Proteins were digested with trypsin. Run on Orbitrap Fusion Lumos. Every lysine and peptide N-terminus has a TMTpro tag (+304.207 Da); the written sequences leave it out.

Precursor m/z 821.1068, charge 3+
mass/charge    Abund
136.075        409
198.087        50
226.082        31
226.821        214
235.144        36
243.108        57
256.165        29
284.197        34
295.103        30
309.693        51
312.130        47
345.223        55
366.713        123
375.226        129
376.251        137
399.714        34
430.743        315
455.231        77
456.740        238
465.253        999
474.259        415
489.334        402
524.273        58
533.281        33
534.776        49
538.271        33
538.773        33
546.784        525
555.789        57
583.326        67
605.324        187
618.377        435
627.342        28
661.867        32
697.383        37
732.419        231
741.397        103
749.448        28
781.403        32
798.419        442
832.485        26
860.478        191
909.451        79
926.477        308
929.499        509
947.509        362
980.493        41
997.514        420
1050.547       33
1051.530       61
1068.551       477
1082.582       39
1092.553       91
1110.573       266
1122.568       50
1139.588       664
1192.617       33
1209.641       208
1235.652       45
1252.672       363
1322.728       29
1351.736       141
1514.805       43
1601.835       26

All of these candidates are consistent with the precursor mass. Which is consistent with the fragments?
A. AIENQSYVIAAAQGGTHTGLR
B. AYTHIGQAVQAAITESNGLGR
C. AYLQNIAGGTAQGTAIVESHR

(A)
Matched b and y ions per candidate: 23 for A, 5 for B and 2 for C.

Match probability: 0.99
Fragment assignments: y3 +GLR = 345.223, y5 +HT = 583.326, y7 +GT = 741.397, y8 +G = 798.419, y8 2+ = 399.714, y9 +Q = 926.477, y10 +A = 997.514, y11 +A = 1068.551, y11 2+ = 534.776, y12 +A = 1139.588, y13 +I = 1252.672, y14 +V = 1351.736, y15 +Y = 1514.805, y16 +S = 1601.835, b1 +A = 376.251, b2 +I = 489.334, b3 +E = 618.377, b4 +N = 732.419, b5 +Q = 860.478, b6 +S = 947.509, b7 +Y = 1110.573, b8 +V = 1209.641, b9 +I = 1322.728, y9-NH3 = 909.451, y9-NH3 2+ = 455.231, y10-NH3 = 980.493, y11-H2O = 1050.547, y11-NH3 = 1051.530, y12-NH3 = 1122.568, y13-NH3 = 1235.652, b6-H2O = 929.499, b7-H2O = 1092.553, b8-NH3 = 1192.617, a5 = 832.485, a7 = 1082.582, internal-NQ = 243.108, internal-IAA = 256.165, internal-VIA = 284.197, Imm-Y = 136.075